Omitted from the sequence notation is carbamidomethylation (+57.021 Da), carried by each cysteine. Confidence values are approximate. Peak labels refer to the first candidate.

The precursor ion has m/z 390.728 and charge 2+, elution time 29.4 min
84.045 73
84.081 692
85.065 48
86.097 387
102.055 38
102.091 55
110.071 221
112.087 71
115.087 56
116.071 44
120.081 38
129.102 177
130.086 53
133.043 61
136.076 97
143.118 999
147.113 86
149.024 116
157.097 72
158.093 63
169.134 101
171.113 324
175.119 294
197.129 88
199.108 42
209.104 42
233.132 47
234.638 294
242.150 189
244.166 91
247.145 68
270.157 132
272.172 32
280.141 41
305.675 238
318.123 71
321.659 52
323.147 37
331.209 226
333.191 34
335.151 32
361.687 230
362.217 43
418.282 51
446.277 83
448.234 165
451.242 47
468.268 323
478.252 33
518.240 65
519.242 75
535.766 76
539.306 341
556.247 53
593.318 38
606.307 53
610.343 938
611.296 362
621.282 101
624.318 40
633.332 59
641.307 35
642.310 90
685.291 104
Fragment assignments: 175.119 [y1]; 331.209 [y3]; 468.268 [y4]; 234.638 [y4(2+)]; 539.306 [y5]; 270.157 [y5(2+)]; 610.343 [y6]; 305.675 [y6(2+)]; 362.217 [y7(2+)]; 171.113 [b2]; 242.150 [b3]; 158.093 [y1-NH3]; 451.242 [y4-NH3]; 593.318 [y6-NH3]; 143.118 [a2]; 129.102 [int. GV-CO]; 157.097 [int. GV]; 209.104 [int. AH]; 280.141 [int. AAH]; 86.097 [immonium L/I]; 110.071 [immonium H]; 112.087 [immonium R-NH3]
Matches:
1. GIAAHGVR | confident, 99%
Chemical formula: C33H57N13O9; Share of listed intensity explained: 59%; Cleavages seen: 6 of 7; From protein: Integrator complex subunit 7 (INTS7, Q9NVH2); Taxon: Homo sapiens; Residues whose order the peaks leave open: G6-V7

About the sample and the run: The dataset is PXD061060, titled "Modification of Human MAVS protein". In terms of species, the sample is from Homo sapiens. The study maps succination sites on the human MAVS protein. MAVS was expressed in HEK293 cells, immunoprecipitated, gel-purified and digested with trypsin for LC-MS/MS identification of modified residues. The sample: strain: HEK293; material: immunoprecipitated MAVS protein gel band; genotype: MAVS overexpression (plasmid transfection); time: 24 h after transfection; extract: MAVS immunoprecipitation, in-gel trypsin digest. The protease here was trypsin. Measured on Orbitrap Exploris 480 (HCD).